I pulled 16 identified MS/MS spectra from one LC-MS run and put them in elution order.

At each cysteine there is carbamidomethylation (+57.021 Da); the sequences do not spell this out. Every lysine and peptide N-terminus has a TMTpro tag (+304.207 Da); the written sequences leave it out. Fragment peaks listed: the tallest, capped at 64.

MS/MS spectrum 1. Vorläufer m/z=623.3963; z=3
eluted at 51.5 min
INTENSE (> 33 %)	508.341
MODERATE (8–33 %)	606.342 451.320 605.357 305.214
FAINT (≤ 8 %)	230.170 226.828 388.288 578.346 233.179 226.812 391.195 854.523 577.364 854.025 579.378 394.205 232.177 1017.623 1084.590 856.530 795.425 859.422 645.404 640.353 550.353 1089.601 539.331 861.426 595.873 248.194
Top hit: NKPELVQK - 90%
Mods: only the fixed ones
Matched intensity: 13%
Fragment ions: 451.32: y1 | 579.38: y2 | 1017.62: y6 | 539.33: b4++ | 595.87: b5++ | 645.40: b6++ | 305.21: whole tag

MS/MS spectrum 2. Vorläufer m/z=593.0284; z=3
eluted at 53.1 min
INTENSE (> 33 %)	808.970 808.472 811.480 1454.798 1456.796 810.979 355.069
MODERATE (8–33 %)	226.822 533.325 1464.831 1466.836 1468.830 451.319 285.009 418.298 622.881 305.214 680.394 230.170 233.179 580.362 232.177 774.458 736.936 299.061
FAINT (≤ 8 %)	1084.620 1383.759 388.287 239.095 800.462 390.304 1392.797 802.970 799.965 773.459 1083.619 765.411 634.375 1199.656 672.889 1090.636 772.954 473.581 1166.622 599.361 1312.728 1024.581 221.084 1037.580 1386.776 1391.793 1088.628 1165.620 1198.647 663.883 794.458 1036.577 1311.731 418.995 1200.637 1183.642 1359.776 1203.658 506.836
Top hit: IDTMKEK - 90%
Mods: only the fixed ones
Matched intensity: 16%
Fragment ions: 451.32: y1 | 580.36: y2 | 506.84: y3++ | 622.88: y5++ | 1359.78: y6 | 680.39: y6++ | 418.30: b1 | 533.33: b2 | 634.38: b3 | 765.41: b4 | 599.36: b5++ | 663.88: b6++ | 390.30: a1 | 305.21: whole tag

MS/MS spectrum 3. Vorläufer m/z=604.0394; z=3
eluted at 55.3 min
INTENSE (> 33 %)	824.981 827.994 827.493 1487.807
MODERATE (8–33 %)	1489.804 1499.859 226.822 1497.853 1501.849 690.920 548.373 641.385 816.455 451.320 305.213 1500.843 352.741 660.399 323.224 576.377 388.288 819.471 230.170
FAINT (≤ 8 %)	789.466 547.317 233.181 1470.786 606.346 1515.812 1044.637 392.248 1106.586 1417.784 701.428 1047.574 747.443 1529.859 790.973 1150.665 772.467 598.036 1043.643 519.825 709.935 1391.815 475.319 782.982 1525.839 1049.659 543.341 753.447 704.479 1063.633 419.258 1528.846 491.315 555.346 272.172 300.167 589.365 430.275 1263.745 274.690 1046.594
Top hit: SVDKATAVIAAR - 90%
Mods: only the fixed ones
Matched intensity: 16%
Fragment ions: 430.28: y4 | 701.43: y7 | 772.47: y8 | 660.40: y10++ | 709.94: y11++ | 392.25: b1 | 491.32: b2 | 606.35: b3 | 519.83: b4++ | 555.35: b5++ | 641.39: b7++ | 690.92: b8++ | 782.98: b10++ | 300.17: y3-NH3 | 1263.75: b7-H2O | 598.04: precursor-H2O+++ | 305.21: whole tag

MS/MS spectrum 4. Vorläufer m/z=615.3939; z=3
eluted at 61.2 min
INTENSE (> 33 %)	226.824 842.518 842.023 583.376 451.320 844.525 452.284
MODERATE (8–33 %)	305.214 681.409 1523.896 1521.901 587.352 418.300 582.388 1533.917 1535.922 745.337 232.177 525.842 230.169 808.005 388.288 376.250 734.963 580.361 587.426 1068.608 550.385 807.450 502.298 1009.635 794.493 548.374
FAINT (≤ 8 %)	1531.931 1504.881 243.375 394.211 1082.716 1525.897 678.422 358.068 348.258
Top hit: ALKEITEK - 99%
Mods: only the fixed ones
Matched intensity: 22%
Fragment ions: 451.32: y1 | 580.36: y2 | 681.41: y3 | 794.49: y4 | 678.42: y6++ | 734.96: y7++ | 376.25: b1 | 525.84: b4++ | 582.39: b5++ | 348.26: a1 | 305.21: whole tag

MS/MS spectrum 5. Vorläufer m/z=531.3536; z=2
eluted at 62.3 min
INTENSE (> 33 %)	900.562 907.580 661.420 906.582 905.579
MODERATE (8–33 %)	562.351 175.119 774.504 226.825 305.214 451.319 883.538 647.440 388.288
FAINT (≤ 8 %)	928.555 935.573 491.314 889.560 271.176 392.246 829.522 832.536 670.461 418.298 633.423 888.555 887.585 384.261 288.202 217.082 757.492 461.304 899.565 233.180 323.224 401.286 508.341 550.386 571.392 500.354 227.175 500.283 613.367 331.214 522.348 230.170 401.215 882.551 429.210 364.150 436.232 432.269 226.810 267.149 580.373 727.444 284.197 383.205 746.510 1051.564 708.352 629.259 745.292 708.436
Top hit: SVAVILR - 99%
Mods: only the fixed ones
Matched intensity: 33%
Fragment ions: 175.12: y1 | 288.20: y2 | 401.29: y3 | 500.35: y4 | 571.39: y5 | 670.46: y6 | 392.25: b1 | 491.31: b2 | 562.35: b3 | 661.42: b4 | 774.50: b5 | 887.59: b6 | 271.18: y2-NH3 | 384.26: y3-NH3 | 633.42: a4 | 746.51: a5 | 522.35: precursor-H2O++ | 284.20: AVI internal | 305.21: whole tag

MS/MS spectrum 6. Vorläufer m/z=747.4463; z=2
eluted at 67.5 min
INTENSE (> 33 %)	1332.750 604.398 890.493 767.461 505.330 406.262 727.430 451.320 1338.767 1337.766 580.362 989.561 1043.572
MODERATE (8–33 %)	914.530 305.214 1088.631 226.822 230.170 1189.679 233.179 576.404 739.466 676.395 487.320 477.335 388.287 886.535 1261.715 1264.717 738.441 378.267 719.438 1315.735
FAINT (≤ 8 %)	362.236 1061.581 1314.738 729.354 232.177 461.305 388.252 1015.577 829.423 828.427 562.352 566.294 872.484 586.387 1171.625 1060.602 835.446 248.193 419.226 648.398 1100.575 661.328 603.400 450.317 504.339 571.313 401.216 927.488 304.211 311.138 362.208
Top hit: TVVYFEK - 99%
Mods: only the fixed ones
Matched intensity: 65%
Fragment ions: 451.32: y1 | 580.36: y2 | 727.43: y3 | 890.49: y4 | 989.56: y5 | 1088.63: y6 | 406.26: b1 | 505.33: b2 | 604.40: b3 | 767.46: b4 | 914.53: b5 | 1043.57: b6 | 562.35: y2-H2O | 872.48: y4-H2O | 487.32: b2-H2O | 586.39: b3-H2O | 378.27: a1 | 477.34: a2 | 576.40: a3 | 739.47: a4 | 886.54: a5 | 1015.58: a6 | 738.44: precursor-H2O++ | 311.14: YF internal | 362.21: VVY internal | 305.21: whole tag

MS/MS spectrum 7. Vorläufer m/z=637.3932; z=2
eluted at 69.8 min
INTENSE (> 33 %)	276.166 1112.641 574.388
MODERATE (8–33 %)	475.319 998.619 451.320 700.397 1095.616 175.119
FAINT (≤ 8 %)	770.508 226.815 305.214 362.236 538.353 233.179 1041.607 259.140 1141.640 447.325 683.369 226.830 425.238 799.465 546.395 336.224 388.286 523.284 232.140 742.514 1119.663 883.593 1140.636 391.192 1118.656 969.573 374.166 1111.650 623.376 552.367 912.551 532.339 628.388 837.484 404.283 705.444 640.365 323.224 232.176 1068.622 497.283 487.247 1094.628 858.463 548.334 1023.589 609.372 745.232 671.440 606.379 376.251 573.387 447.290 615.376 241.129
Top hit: GIVPVLDTR - 99%
Mods: only the fixed ones
Matched intensity: 56%
Fragment ions: 175.12: y1 | 276.17: y2 | 391.19: y3 | 700.40: y6 | 799.47: y7 | 912.55: y8 | 362.24: b1 | 475.32: b2 | 574.39: b3 | 671.44: b4 | 770.51: b5 | 883.59: b6 | 998.62: b7 | 259.14: y2-NH3 | 374.17: y3-NH3 | 487.25: y4-NH3 | 683.37: y6-NH3 | 447.33: a2 | 546.40: a3 | 742.51: a5 | 628.39: precursor-H2O++ | 425.24: PVLD internal | 305.21: whole tag

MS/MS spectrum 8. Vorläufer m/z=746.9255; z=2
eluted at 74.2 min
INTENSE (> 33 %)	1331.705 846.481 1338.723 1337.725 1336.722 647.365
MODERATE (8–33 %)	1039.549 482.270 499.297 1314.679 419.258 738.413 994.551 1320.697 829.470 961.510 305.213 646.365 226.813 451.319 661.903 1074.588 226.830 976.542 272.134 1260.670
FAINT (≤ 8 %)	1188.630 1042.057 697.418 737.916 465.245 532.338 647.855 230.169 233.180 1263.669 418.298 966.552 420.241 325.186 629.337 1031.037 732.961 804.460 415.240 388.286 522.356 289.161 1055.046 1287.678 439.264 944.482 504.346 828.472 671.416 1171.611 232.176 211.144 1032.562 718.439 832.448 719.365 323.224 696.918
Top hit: NLDVTFPLNR - 99%
Mods: only the fixed ones
Matched intensity: 41%
Fragment ions: 289.16: y2 | 499.30: y4 | 646.37: y5 | 846.48: y7 | 961.51: y8 | 1074.59: y9 | 419.26: b1 | 532.34: b2 | 647.37: b3 | 994.55: b6 | 272.13: y2-NH3 | 482.27: y4-NH3 | 629.34: y5-NH3 | 828.47: y7-H2O | 944.48: y8-NH3 | 829.47: b5-H2O | 976.54: b6-H2O | 504.35: a2 | 966.55: a6 | 737.92: precursor-H2O++ | 738.41: precursor-NH3++ | 325.19: PLN internal | 305.21: whole tag

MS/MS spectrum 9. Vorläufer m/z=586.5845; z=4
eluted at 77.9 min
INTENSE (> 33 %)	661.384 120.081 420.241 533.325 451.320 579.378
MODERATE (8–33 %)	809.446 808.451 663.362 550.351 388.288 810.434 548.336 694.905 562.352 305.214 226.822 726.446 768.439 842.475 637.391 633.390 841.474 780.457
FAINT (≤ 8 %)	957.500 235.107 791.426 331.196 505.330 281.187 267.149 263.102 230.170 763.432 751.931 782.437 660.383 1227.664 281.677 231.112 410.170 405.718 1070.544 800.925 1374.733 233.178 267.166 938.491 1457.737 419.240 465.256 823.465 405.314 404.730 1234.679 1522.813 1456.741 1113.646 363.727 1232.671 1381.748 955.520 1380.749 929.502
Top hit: DIQFFDKDFQK - 99%
Mods: only the fixed ones
Matched intensity: 83%
Fragment ions: 451.32: y1 | 579.38: y2 | 726.45: y3 | 363.73: y3++ | 841.47: y4 | 637.39: y5++ | 694.91: y6++ | 768.44: y7++ | 420.24: b1 | 533.33: b2 | 661.38: b3 | 808.45: b4 | 955.52: b5 | 1070.54: b6 | 751.93: b7++ | 809.45: b8++ | 562.35: y2-NH3 | 281.68: y2-NH3++ | 823.47: y4-H2O | 791.43: b4-NH3 | 938.49: b5-NH3 | 800.93: b8-NH3++ | 505.33: a2 | 633.39: a3 | 780.46: a4 | 235.11: FD-CO internal | 263.10: FD internal | 410.17: FFD internal | 548.34: DK internal | 663.36: DKD internal | 810.43: FDKD internal | 842.48: FFDK internal | 120.08: immonium F | 305.21: whole tag

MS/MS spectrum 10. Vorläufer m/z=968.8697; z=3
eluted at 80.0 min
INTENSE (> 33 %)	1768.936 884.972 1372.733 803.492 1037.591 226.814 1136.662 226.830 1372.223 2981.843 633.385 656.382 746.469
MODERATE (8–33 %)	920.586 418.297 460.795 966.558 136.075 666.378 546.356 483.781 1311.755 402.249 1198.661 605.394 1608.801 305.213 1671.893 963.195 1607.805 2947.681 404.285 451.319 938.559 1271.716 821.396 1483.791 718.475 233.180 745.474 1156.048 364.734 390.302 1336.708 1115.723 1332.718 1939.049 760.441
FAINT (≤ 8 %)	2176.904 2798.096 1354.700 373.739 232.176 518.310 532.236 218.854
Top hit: LQSLGYAVPSTGDIYDAELKR - 99%
Mods: only the fixed ones
Matched intensity: 61%
Fragment ions: 920.59: y5 | 460.80: y5++ | 518.31: y6++ | 1198.66: y7 | 1311.76: y8 | 656.38: y8++ | 1483.79: y10 | 1671.89: y12 | 1768.94: y13 | 884.97: y13++ | 1939.05: y15 | 418.30: b1 | 546.36: b2 | 633.39: b3 | 746.47: b4 | 803.49: b5 | 966.56: b6 | 1037.59: b7 | 1136.66: b8 | 390.30: a1 | 605.39: a3 | 718.48: a4 | 938.56: a6 | 963.20: precursor-NH3+++ | 136.08: immonium Y | 305.21: whole tag

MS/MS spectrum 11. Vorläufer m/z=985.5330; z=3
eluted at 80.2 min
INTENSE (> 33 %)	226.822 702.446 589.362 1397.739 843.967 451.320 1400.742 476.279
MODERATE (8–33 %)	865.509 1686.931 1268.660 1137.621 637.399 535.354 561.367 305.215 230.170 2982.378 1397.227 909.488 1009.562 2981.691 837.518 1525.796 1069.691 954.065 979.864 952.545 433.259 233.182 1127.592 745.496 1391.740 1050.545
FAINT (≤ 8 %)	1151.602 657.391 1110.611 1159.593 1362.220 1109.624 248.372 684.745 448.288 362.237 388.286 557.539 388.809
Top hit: GNIIYSGQMPFEEDKWK - 99%
Mods: only the fixed ones
Matched intensity: 62%
Fragment ions: 451.32: y1 | 637.40: y2 | 1069.69: y3 | 535.35: y3++ | 657.39: y5++ | 1686.93: y8 | 843.97: y8++ | 909.49: y9++ | 362.24: b1 | 476.28: b2 | 589.36: b3 | 702.45: b4 | 865.51: b5 | 952.55: b6 | 1009.56: b7 | 1137.62: b8 | 1268.66: b9 | 1159.59: b15++ | 448.29: a2 | 561.37: a3 | 837.52: a5 | 1109.62: a8 | 979.86: precursor-NH3+++ | 1050.55: PFEEDK internal | 305.22: whole tag

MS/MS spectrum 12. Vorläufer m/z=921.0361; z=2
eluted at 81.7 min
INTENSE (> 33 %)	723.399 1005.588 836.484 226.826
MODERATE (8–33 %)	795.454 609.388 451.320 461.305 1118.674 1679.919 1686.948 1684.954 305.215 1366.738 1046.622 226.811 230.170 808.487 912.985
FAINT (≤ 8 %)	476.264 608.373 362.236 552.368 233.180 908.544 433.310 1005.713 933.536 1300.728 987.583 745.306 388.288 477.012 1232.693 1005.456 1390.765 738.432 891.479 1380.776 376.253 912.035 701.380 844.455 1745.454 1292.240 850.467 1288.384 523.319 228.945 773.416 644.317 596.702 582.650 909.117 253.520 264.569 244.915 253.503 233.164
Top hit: GVFDIPIGEGTK - 99%
Mods: only the fixed ones
Matched intensity: 66%
Fragment ions: 451.32: y1 | 552.37: y2 | 609.39: y3 | 738.43: y4 | 795.45: y5 | 908.54: y6 | 1005.59: y7 | 1118.67: y8 | 1380.78: y10 | 362.24: b1 | 461.31: b2 | 608.37: b3 | 723.40: b4 | 836.48: b5 | 933.54: b6 | 1046.62: b7 | 1232.69: b9 | 1390.77: b11 | 987.58: y7-H2O | 433.31: a2 | 808.49: a5 | 912.04: precursor-H2O++ | 305.22: whole tag

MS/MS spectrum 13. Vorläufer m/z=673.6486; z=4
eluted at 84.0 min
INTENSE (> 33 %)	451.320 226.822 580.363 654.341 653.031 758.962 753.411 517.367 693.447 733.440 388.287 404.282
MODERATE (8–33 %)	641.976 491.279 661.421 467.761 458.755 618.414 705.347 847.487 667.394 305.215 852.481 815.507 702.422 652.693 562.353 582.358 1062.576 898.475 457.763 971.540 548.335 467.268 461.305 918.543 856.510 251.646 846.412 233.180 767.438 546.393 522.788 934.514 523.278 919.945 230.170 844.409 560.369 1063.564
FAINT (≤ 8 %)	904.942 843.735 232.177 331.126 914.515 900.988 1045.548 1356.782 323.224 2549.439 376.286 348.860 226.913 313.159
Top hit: VLTDNSQILKDYLEK - 99%
Mods: only the fixed ones
Matched intensity: 47%
Fragment ions: 451.32: y1 | 580.36: y2 | 693.45: y3 | 856.51: y4 | 971.54: y5 | 702.42: y6++ | 758.96: y7++ | 815.51: y8++ | 404.28: b1 | 517.37: b2 | 618.41: b3 | 733.44: b4 | 847.49: b5 | 934.51: b6 | 1062.58: b7 | 918.54: b11++ | 562.35: y2-H2O | 1045.55: b7-NH3 | 376.29: a1 | 331.13: TDN internal | 546.39: LK internal | 548.34: KD internal | 661.42: LKD internal | 305.22: whole tag

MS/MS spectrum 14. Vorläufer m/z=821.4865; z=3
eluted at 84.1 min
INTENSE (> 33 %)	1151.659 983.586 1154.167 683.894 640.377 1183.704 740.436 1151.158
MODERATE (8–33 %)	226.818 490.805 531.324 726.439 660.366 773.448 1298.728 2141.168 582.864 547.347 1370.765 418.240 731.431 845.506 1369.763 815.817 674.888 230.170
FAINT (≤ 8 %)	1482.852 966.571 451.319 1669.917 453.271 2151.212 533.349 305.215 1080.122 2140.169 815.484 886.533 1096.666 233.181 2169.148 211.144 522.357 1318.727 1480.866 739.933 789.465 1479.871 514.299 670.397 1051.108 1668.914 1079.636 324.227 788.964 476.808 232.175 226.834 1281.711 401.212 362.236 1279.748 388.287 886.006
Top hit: GKGELADSLPLIEIGSVR - 99%
Mods: only the fixed ones
Matched intensity: 61%
Fragment ions: 418.24: y4 | 531.32: y5 | 660.37: y6 | 773.45: y7 | 886.53: y8 | 983.59: y9 | 1096.67: y10 | 1183.70: y11 | 1298.73: y12 | 1369.76: y13 | 1482.85: y14 | 1668.91: y16 | 1051.11: y17++ | 362.24: b1 | 490.81: b4++ | 547.35: b5++ | 582.86: b6++ | 1279.75: b7 | 640.38: b7++ | 683.89: b8++ | 1479.87: b9 | 740.44: b9++ | 788.96: b10++ | 845.51: b11++ | 966.57: b13++ | 401.21: y4-NH3 | 514.30: y5-NH3 | 1079.64: y10-NH3 | 1281.71: y12-NH3 | 674.89: b8-H2O++ | 731.43: b9-H2O++ | 815.48: precursor-H2O+++ | 815.82: precursor-NH3+++ | 211.14: LP internal | 324.23: LPL internal | 453.27: PLIE internal | 305.22: whole tag | 789.47: b10++ isotope | 1370.77: y13 isotope | 1480.87: b9 isotope

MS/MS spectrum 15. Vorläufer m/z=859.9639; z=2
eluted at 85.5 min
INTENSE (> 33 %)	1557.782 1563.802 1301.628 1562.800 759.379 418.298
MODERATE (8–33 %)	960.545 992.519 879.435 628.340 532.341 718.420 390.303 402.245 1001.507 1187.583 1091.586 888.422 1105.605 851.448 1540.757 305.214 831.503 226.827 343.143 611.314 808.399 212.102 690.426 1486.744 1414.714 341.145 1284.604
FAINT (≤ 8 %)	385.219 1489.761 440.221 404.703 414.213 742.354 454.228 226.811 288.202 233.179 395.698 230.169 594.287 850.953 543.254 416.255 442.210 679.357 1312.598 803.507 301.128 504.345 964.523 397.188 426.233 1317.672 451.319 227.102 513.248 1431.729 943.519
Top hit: INWLEMPENIR - 99%
Mods: only the fixed ones
Matched intensity: 53%
Fragment ions: 288.20: y2 | 402.25: y3 | 628.34: y5 | 759.38: y6 | 888.42: y7 | 1001.51: y8 | 1187.58: y9 | 1301.63: y10 | 418.30: b1 | 532.34: b2 | 718.42: b3 | 831.50: b4 | 960.55: b5 | 1091.59: b6 | 1317.67: b8 | 1431.73: b9 | 385.22: y3-NH3 | 611.31: y5-NH3 | 742.35: y6-NH3 | 1284.60: y10-NH3 | 943.52: b5-NH3 | 390.30: a1 | 504.35: a2 | 690.43: a3 | 803.51: a4 | 850.95: precursor-H2O++ | 851.45: precursor-NH3++ | 227.10: PE internal | 301.13: NW internal | 341.15: PEN internal | 414.21: NWL internal | 454.23: PENI internal | 543.25: NWLE internal | 305.21: whole tag

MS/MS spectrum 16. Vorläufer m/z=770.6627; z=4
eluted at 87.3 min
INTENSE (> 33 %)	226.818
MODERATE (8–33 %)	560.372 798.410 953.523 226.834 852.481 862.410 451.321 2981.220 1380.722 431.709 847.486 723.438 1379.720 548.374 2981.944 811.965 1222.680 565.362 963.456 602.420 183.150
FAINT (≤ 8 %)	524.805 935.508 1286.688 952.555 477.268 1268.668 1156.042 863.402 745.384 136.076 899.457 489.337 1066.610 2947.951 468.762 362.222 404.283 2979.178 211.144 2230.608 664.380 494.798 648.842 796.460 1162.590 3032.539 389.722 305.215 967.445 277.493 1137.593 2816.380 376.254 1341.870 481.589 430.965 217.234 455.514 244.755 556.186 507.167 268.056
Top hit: AIAYETIQLDNGSLPLLTPM(ox)SEVAGR - 90%
Mods: oxidation on M20
Matched intensity: 33%
Fragment ions: 862.41: y8 | 431.71: y8++ | 963.46: y9 | 1286.69: y12 | 376.25: b1 | 489.34: b2 | 560.37: b3 | 723.44: b4 | 852.48: b5 | 953.52: b6 | 1066.61: b7 | 798.41: y8-CH4SO | 899.46: y9-CH4SO | 1222.68: y12-CH4SO | 1268.67: y12-H2O | 935.51: b6-H2O | 136.08: immonium Y | 305.22: whole tag

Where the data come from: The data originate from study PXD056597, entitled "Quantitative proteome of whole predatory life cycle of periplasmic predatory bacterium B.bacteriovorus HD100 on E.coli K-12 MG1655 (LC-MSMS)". The sample comes from Bdellovibrio bacteriovorus HD100. Conditions of this sample: strain: HD100 and K-12 MG1655; material: cell pellet; genotype: wild type; medium: Ca/HEPES buffer. The peptides come from proteins digested with trypsin. These spectra were measured on Orbitrap Fusion Lumos.